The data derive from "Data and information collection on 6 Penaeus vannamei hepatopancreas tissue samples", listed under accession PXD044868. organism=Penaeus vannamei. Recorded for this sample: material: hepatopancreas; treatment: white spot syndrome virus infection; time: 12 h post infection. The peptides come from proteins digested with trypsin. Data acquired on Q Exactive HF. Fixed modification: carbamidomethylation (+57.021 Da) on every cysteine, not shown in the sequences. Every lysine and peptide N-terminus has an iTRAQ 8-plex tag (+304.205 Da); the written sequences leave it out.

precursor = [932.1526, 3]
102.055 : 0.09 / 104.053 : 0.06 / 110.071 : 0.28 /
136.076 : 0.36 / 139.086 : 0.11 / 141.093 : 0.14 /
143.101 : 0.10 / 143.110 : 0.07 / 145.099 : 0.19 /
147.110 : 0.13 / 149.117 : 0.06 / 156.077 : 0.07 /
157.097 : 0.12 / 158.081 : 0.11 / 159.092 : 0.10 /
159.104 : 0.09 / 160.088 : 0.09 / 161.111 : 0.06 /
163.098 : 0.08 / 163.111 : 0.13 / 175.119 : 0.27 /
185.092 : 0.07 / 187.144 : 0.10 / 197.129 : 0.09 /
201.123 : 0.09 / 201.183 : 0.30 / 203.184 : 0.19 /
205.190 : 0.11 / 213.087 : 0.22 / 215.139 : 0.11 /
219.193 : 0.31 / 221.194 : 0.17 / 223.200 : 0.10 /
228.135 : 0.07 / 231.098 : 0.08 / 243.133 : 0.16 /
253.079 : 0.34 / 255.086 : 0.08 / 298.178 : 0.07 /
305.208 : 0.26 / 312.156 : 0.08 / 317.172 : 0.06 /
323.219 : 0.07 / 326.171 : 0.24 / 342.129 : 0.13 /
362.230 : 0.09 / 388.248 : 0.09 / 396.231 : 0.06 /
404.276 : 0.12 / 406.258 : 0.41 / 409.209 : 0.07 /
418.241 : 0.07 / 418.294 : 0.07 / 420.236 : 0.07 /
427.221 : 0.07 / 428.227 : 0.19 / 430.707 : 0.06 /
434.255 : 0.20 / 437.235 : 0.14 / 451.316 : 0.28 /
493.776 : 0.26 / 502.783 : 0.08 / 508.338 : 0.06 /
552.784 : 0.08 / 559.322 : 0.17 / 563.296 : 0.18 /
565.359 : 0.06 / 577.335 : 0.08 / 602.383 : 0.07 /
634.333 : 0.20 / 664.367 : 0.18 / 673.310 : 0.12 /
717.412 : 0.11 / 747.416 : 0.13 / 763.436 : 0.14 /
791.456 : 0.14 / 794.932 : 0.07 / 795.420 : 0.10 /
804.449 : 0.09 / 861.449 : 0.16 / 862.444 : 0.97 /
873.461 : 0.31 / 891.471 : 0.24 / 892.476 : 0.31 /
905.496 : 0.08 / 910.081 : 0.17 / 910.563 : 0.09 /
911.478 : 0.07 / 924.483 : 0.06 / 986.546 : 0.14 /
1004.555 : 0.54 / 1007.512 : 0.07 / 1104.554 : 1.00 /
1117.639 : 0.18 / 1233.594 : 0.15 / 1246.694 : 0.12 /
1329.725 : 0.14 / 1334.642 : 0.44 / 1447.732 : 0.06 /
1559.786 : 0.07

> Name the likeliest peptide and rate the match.
1. TPVDSSIIETITEPDEVSTTTVR, high, 99%

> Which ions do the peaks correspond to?
102.055 → imm(E)
175.119 → y1
312.156 → int. PVD
342.129 → int. EPD
406.258 → b1
552.784 → y10++
559.322 → y5-H2O
577.335 → y5
602.383 → b3
664.367 → y6
717.412 → b4
763.436 → y7
804.449 → b5
873.461 → b6-H2O
891.471 → b6
892.476 → y8
986.546 → b7-H2O
1004.555 → b7
1007.512 → y9
1104.554 → y10
1117.639 → b8
1233.594 → y11
1246.694 → b9
1329.725 → b10-H2O
1334.642 → y12
1447.732 → y13

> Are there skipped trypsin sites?
It has none.

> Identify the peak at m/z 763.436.
Ion: y7. m/z: 763.436. Corresponds to the last 7 residues (VSTTTVR), charge 1+.

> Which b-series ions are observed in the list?
b1, b3, b4, b5, b6, b7, b8 and b9.

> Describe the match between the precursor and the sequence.
Since the calculated m/z is 932.1552, the error works out to -2.8 ppm.